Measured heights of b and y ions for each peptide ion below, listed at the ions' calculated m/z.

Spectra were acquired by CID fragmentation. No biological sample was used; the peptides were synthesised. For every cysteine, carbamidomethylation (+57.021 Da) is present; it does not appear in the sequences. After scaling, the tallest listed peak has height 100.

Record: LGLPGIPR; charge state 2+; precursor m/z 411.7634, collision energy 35
171.1128 | 3 b2;
175.1190 | 1 y1;
270.1686 | 86 y5^2;
272.1717 | 7 y2;
284.1969 | 41 b3;
326.7107 | 27 y6^2;
355.2214 | 1 y7^2;
381.2496 | 2 b4;
385.2558 | 1 y3;
438.2711 | 1 b5;
442.2773 | 7 y4;
539.3300 | 100 y5;
551.3552 | 7 b6;
648.4079 | 1 b7;
652.4141 | 2 y6;
709.4355 | 3 y7

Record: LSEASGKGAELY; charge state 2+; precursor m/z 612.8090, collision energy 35
182.0812 | 11 y1;
201.1234 | 7 b2;
295.1652 | 24 y2;
330.1660 | 5 b3;
337.1794 | 1 b7^2;
369.1951 | 1 y7^2;
401.2031 | 14 b4;
401.2087 | 14 b9^2;
412.7111 | 1 y8^2;
424.2078 | 5 y3;
448.2296 | 1 y9^2;
465.7300 | 25 b10^2;
488.2351 | 8 b5;
495.2449 | 2 y4;
522.2720 | 100 b11^2;
545.2566 | 2 b6;
552.2664 | 5 y5;
556.2669 | 10 y11^2;
673.3515 | 10 b7;
680.3614 | 4 y6;
730.3730 | 3 b8;
737.3828 | 33 y7;
801.4101 | 18 b9;
824.4149 | 37 y8;
895.4520 | 20 y9;
930.4527 | 75 b10;
1024.4945 | 14 y10;
1043.5367 | 54 b11;
1111.5266 | 3 y11

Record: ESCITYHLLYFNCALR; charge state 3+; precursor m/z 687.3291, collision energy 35
217.0819 | 1 b2;
260.1390 | 3 y4^2;
288.2030 | 7 y2;
317.1605 | 4 y5^2;
359.2401 | 27 y3;
377.1125 | 4 b3;
390.6947 | 14 y6^2;
446.1869 | 3 b7^2;
472.2263 | 52 y7^2;
490.1966 | 7 b4;
502.7289 | 4 b8^2;
519.2708 | 27 y4;
528.7684 | 4 y8^2;
559.2710 | 31 b9^2;
585.3104 | 4 y9^2;
591.2443 | 7 b5;
633.3137 | 65 y5;
640.8026 | 17 b10^2;
653.8399 | 10 y10^2;
714.3369 | 10 b11^2;
735.3715 | 38 y11^2;
754.3076 | 1 b6;
771.3583 | 7 b12^2;
780.3821 | 80 y6;
785.8954 | 100 y12^2;
842.4374 | 40 y13^2;
851.3736 | 6 b13^2;
886.8922 | 4 b14^2;
891.3665 | 2 b7;
922.4528 | 22 y14^2;
943.4342 | 89 b15^2;
943.4454 | 89 y7;
965.9688 | 3 y15^2;
1004.4506 | 6 b8;
1056.5295 | 4 y8;
1117.5347 | 8 b9;
1169.6135 | 1 y9;
1280.5980 | 2 b10;
1306.6725 | 1 y10;
1427.6664 | 1 b11;
1541.7094 | 1 b12;
1570.7834 | 1 y12

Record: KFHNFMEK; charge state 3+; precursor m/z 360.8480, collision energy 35
147.1128 | 33 y1;
204.1016 | 1 y3^2;
207.1184 | 9 b3^2;
264.1399 | 15 b4^2;
276.1554 | 13 y2;
276.1707 | 13 b2;
277.6358 | 13 y4^2;
334.6573 | 37 y5^2;
337.6741 | 35 b5^2;
403.1867 | 13 y6^2;
403.1943 | 13 b6^2;
407.1959 | 82 y3;
413.2296 | 22 b3;
467.7156 | 81 b7^2;
476.7209 | 100 y7^2;
527.2725 | 3 b4;
554.2643 | 30 y4;
668.3073 | 16 y5;
674.3409 | 1 b5;
805.3661 | 1 y6;
805.3814 | 1 b6

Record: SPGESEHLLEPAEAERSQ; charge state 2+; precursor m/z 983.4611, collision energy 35
371.1561 | 1 b4;
390.2096 | 3 y3;
458.1881 | 1 b5;
519.2521 | 2 y4;
540.2538 | 1 b10^2;
587.2308 | 1 b6;
590.2892 | 9 y5;
624.2988 | 1 b12^2;
690.3493 | 3 y12^2;
719.3318 | 4 y6;
724.2897 | 6 b7;
724.3386 | 6 b14^2;
754.8706 | 1 y13^2;
790.3690 | 3 y7;
798.3867 | 5 y14^2;
837.3737 | 19 b8;
862.9080 | 9 y15^2;
866.9105 | 6 b16^2;
887.4218 | 100 y8;
891.4186 | 49 y16^2;
910.4265 | 7 b17^2;
939.9451 | 5 y17^2;
950.4578 | 21 b9;
1016.4644 | 36 y9;
1079.5004 | 51 b10;
1129.5483 | 40 y10;
1176.5531 | 1 b11;
1242.6324 | 21 y11;
1247.5902 | 2 b12;
1376.6328 | 6 b13;
1379.6914 | 13 y12;
1447.6699 | 2 b14;
1508.7340 | 2 y13;
1576.7125 | 3 b15;
1595.7660 | 3 y14;
1724.8086 | 1 y15;
1732.8137 | 1 b16;
1781.8301 | 1 y16;
1819.8457 | 1 b17

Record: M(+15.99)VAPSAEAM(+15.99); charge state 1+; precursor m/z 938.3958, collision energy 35
318.1482 | 2 b3;
366.1329 | 1 y3;
415.2010 | 1 b4;
437.1701 | 3 y4;
502.2330 | 2 b5;
524.2021 | 1 y5;
573.2701 | 9 b6;
621.2549 | 100 y6;
692.2920 | 37 y7;
702.3127 | 24 b7;
773.3498 | 29 b8;
791.3604 | 1 y8